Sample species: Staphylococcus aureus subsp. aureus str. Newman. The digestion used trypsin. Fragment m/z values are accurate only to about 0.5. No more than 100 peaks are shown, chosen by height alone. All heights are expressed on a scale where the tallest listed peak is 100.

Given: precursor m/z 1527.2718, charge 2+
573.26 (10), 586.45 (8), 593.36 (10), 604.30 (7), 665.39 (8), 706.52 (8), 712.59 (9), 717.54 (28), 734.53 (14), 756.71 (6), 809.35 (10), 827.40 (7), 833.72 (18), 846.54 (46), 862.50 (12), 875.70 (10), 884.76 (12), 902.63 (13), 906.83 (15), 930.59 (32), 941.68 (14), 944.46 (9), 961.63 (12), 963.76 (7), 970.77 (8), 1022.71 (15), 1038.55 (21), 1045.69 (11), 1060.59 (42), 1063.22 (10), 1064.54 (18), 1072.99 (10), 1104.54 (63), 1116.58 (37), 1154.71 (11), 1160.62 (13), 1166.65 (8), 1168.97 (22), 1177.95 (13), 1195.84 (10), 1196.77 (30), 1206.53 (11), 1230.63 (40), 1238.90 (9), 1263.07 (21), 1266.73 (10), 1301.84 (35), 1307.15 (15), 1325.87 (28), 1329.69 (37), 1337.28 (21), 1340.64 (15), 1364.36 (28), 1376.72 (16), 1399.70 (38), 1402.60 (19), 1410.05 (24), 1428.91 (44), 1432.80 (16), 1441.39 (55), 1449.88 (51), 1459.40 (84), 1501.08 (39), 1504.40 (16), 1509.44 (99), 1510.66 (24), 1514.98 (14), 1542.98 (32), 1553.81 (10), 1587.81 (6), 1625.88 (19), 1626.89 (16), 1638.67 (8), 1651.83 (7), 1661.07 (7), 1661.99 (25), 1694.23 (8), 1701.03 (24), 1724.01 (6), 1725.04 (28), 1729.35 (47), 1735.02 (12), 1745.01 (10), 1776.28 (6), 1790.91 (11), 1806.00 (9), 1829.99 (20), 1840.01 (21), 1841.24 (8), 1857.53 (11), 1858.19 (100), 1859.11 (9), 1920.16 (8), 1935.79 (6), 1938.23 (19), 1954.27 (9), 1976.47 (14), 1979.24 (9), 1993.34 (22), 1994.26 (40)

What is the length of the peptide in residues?
Its length is 25 residues.

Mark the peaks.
[(1858.19, "b15"), (846.54, "y7"), (1428.91, "b12"), (1060.59, "y9"), (1230.63, "b10"), (1994.26, "b16"), (1116.58, "b9"), (1329.69, "b11"), (1301.84, "a11"), (930.59, "b8"), (1542.98, "b13"), (1196.77, "y10"), (1725.04, "y14"), (1325.87, "y11"), (717.54, "y6"), (1840.01, "b15-H2O"), (1625.88, "y13"), (1938.23, "y16"), (1626.89, "y13 isotope"), (902.63, "a8"), (961.63, "y8"), (1859.11, "b15 isotope"), (712.59, "b6"), (1806.00, "y15-H2O"), (586.45, "y5-H2O"), (1920.16, "y16-H2O"), (604.30, "y5"), (756.71, "y12++")]

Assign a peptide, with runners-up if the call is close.
  R(+10)PDYIGAFWNVVNWEK(+8)VDELYNATK(+8) (prob. 99%)

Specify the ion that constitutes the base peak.
The peak at m/z 1858.19 is assigned to b15, which represents the first 15 residues (RPDYIGAFWNVVNWE), charge 1+.

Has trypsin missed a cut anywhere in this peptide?
Count: 0.

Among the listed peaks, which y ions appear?
y5, y6, y7, y8, y9, y10, y11, y12, y13, y14 and y16.